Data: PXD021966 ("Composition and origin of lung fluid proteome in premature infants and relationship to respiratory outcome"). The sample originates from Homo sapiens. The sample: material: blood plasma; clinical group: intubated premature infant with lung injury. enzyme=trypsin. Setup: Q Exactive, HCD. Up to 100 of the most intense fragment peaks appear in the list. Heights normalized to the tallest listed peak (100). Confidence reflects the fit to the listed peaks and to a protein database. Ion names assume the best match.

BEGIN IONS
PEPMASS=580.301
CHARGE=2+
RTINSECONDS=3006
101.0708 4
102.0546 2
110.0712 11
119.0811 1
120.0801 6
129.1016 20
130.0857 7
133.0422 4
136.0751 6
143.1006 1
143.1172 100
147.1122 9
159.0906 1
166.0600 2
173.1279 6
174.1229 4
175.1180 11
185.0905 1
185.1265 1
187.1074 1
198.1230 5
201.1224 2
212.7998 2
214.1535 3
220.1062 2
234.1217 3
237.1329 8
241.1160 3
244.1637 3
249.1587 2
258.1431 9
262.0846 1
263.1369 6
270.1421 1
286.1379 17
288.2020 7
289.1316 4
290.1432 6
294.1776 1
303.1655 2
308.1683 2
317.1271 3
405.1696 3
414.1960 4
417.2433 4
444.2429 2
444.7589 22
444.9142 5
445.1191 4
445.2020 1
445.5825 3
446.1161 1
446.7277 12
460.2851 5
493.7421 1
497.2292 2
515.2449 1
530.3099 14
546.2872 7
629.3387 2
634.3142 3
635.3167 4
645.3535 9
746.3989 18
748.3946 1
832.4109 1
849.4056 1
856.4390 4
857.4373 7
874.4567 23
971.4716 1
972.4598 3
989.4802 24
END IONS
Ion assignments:
175.1180 → y1 +R
288.2020 → y2 +L
417.2433 → y3 +E
546.2872 → y4 +E
645.3535 → y5 +V
746.3989 → y6 +T
874.4567 → y7 +Q
989.4802 → y8 +D
286.1379 → b2 +[Carbamidomethyl]-ID
414.1960 → b3 +Q
515.2449 → b4 +T
856.4390 → y7-H2O
857.4373 → y7-NH3
971.4716 → y8-H2O
972.4598 → y8-NH3
497.2292 → b4-H2O
143.1172 → a1
258.1431 → a2
173.1279 → int(TV-CO)
201.1224 → int(TV)
101.0708 → immonium Q
102.0546 → immonium E
Suggested sequence: [Carbamidomethyl]-IDQTVEELR (prob. 75%)
Precursor neutral mass: 1158.587 Da